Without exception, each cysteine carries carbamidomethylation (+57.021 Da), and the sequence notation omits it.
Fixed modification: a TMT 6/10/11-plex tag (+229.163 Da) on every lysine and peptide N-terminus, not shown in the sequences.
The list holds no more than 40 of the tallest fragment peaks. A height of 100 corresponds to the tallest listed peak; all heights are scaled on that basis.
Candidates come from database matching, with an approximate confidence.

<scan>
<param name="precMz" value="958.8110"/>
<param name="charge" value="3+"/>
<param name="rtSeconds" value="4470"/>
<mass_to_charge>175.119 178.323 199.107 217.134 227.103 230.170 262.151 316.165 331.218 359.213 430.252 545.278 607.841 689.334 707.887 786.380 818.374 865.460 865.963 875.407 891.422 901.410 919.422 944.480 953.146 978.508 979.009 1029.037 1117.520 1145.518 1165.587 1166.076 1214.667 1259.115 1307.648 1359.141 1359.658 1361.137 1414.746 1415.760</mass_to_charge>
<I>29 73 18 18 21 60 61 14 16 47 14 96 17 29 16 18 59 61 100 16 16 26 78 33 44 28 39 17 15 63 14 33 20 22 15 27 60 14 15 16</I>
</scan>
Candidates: {"EADGSETPEPFAAEAKFFTESR": "firm"}
Modifications: only the fixed ones
Elemental formula: C122[13C]8H194N28[15N]2O43
Cleavages seen: 12 of 21
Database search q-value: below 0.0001
From protein: Staphylococcal nuclease domain-containing protein 1 (SND1, Q7KZF4)
Location: 234-255
Neutral mass: 2873.411 Da
Annotation: 175.12 (y1+), 199.11 (int(TP)), 227.10 (int(PE)), 230.17 (cleaved tag), 262.15 (y2+), 316.17 (int(PFA)), 331.22 (a1+), 359.21 (b1+), 430.25 (b2+), 545.28 (b3+), 607.84 (y8++), 689.33 (b5+), 707.89 (y10++), 786.38 (y6+), 818.37 (b6+), 865.46 (y13++), 865.96 (y13++ isotope), 891.42 (a7+), 901.41 (b7-H2O+), 919.42 (b7+), 953.15 (p-NH3+++), 978.51 (y15++), 979.01 (y15++ isotope), 1029.04 (y16++), 1117.52 (a9+), 1145.52 (b9+), 1165.59 (y19++), 1214.67 (y8+), 1414.75 (y10+), 1415.76 (y10+ isotope)

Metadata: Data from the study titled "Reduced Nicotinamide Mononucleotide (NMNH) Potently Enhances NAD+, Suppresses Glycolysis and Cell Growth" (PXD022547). The sample under study is from Homo sapiens. The sample: material: cultured cells. Peptides were generated by digestion with trypsin. Peptides were fragmented with HCD and the spectra were recorded on Orbitrap Fusion Lumos.